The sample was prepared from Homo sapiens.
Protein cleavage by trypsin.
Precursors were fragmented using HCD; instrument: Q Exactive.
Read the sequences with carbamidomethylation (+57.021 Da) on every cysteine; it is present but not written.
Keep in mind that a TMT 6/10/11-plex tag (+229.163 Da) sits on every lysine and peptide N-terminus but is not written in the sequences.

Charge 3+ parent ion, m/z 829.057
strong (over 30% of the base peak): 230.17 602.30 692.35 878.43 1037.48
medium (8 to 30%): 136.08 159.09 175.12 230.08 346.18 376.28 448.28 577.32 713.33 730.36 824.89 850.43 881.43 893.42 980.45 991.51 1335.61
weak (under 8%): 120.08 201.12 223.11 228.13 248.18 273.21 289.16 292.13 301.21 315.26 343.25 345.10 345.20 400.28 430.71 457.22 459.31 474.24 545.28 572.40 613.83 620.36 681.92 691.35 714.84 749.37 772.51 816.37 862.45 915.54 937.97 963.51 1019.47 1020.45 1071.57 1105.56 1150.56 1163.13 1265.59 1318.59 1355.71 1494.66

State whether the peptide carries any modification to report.
No, none.

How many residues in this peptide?
Its length is 20 residues.

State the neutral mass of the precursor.
It comes to 2484.149 Da, via (m/z − 1.00728) × 3.

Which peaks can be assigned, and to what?
175.12 y1+ +R; 289.16 y2+ +N; 346.18 y3+ +G; 474.24 y4+ +Q; 545.28 y5+ +A; 602.30 y6+ +G; 730.36 y7+ +Q; 893.42 y8+ +Y; 980.45 y9+ +S; 1037.48 y10+ +G; 1150.56 y11+ +L; 1265.59 y12+ +D; 1494.66 y14+ +ND; 301.21 b1+ +A; 448.28 b2+ +F; 577.32 b3+ +E; 692.35 b4+ +D; 878.43 b5+ +W; 991.51 b6+ +L; 1105.56 b7+ +N; 1335.61 b9+ +DD; 457.22 y4-NH3+; 713.33 y7-NH3+; 1020.45 y10-NH3+; 1318.59 b9-NH3+; 273.21 a1+; 850.43 a5+; 963.51 a6+; 228.13 int(LN); 230.08 int(ND); 292.13 int(YQ); 345.10 int(NDD); 120.08 immonium F; 136.08 immonium Y; 159.09 immonium W; 230.17 cleaved tag

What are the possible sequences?
AFEDWLNDDLGSYQGAQGNR, secure, 99%

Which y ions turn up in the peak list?
y1, y2, y3, y4, y5, y6, y7, y8, y9, y10, y11, y12 and y14.